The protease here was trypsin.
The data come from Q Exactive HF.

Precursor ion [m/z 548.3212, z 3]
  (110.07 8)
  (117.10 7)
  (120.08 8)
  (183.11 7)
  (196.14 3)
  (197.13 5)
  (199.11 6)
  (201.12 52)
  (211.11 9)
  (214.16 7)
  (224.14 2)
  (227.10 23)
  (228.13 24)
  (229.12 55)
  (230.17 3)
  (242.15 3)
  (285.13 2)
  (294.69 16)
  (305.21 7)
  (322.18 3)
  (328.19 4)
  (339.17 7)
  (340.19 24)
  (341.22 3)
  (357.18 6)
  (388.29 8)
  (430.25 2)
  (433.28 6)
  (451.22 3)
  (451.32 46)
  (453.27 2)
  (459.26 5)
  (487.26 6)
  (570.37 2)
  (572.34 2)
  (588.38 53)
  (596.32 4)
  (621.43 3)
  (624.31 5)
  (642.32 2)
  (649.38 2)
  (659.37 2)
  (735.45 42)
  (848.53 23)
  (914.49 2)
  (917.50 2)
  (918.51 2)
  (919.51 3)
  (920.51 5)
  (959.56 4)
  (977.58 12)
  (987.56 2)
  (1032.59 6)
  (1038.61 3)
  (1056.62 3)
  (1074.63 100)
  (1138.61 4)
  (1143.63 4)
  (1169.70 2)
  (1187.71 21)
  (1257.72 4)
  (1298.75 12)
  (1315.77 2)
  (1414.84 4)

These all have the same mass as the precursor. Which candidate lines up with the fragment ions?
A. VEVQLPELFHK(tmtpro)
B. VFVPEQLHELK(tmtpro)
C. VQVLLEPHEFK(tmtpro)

A
Ion matches (b and y): 12 for A, 2 for B and 2 for C.

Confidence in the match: 0.99
Peak assignments:
m/z 451.32: y1
m/z 588.38: y2
m/z 294.69: y2²⁺
m/z 735.45: y3
m/z 848.53: y4
m/z 977.58: y5
m/z 1074.63: y6
m/z 1187.71: y7
m/z 1315.77: y8
m/z 1414.84: y9
m/z 229.12: b2
m/z 328.19: b3
m/z 570.37: y2-H2O
m/z 959.56: y5-H2O
m/z 1056.62: y6-H2O
m/z 1169.70: y7-H2O
m/z 1298.75: y8-NH3
m/z 649.38: y8-H2O²⁺
m/z 211.11: b2-H2O
m/z 201.12: a2
m/z 199.11: internal PE-CO
m/z 214.16: internal QL-CO
m/z 227.10: internal PE
m/z 228.13: internal VQ
m/z 242.15: internal QL
m/z 285.13: internal FH
m/z 322.18: internal LPE-H2O
m/z 339.17: internal EVQ-H2O
m/z 340.19: internal LPE
m/z 341.22: internal VQL
m/z 357.18: internal EVQ
m/z 453.27: internal LPEL
m/z 487.26: internal PELF
m/z 624.31: internal PELFH
m/z 110.07: imm H
m/z 120.08: imm F
m/z 305.21: cleaved tag